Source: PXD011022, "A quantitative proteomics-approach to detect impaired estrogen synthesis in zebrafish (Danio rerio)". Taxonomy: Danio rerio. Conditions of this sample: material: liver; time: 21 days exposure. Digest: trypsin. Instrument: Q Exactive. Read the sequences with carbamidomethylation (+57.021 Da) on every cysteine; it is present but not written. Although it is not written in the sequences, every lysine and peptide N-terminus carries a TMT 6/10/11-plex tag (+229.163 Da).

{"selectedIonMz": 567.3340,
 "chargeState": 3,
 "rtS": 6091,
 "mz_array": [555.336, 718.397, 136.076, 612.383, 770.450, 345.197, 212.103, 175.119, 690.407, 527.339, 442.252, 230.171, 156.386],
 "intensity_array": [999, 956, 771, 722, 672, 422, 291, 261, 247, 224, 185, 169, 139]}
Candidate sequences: {"DPLYVLSAPNLLR": "99%"}
Mods: only the fixed ones
Molecular formula: C76[13C]4H131N18[15N]O21
Calculated monoisotopic mass: 1698.9871 Da
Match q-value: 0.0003
Neutral mass: 1698.980 Da
Specificity: one end was not made by the enzyme
Assigned peaks:
555.336 b3
718.397 b4
136.076 imm. Y
612.383 y5
770.450 y7
345.197 b1
212.103 int(PN)
175.119 y1
690.407 a4
527.339 a3
442.252 b2
230.171 whole tag